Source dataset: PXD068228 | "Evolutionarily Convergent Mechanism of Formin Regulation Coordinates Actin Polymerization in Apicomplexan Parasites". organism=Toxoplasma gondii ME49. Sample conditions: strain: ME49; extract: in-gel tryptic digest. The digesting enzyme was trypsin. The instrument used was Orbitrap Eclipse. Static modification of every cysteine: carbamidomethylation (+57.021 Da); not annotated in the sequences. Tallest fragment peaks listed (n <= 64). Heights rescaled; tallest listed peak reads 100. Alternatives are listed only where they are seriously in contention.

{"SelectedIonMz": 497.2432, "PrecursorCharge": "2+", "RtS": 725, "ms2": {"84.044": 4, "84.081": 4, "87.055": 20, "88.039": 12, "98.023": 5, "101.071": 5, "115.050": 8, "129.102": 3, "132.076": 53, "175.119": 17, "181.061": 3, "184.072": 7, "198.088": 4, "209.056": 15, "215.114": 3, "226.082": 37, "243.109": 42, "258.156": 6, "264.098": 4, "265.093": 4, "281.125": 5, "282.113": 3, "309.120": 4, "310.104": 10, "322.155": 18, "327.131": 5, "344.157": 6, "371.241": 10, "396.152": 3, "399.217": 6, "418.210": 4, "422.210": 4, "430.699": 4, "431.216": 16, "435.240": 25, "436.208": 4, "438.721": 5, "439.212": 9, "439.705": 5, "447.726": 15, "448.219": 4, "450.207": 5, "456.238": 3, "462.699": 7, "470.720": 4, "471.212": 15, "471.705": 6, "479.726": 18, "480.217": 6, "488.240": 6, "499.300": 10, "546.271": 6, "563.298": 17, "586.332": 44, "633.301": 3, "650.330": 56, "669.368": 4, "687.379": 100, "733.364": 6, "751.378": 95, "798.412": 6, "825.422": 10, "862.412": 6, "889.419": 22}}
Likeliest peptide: NQTSQLM(+15.99)R
Match probability: 0.99
Also possible: n/a
Modifications: oxidation on M7
Theoretical neutral mass: 992.4709 Da
Intensity explained: 65%
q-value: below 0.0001
Source protein: 60S ribosomal protein L7a (RPL7A, A0A125YW75)
Measured neutral mass: 992.472 Da
Order not shown by the fragments: N1-Q2
Peak identities:
y(1): 175.119
y(2): 322.155
y(3): 435.240
y(4): 563.298
y(5): 650.330
y(6): 751.378
b(2): 243.109
b(3): 344.157
y(2)-CH4SO: 258.156
y(3)-CH4SO: 371.241
y(3)-NH3: 418.210
y(4)-CH4SO: 499.300
y(4)-NH3: 546.271
y(5)-CH4SO: 586.332
y(5)-NH3: 633.301
y(6)-CH4SO: 687.379
y(6)-H2O: 733.364
y(7)-NH3: 862.412
y(7)-H2O++: 431.216
b(2)-NH3: 226.082
b(3)-NH3: 327.131
a(1): 87.055
a(2): 215.114
precursor-H2O++: 488.240
imm. Q-NH3: 84.044
imm. Q: 101.071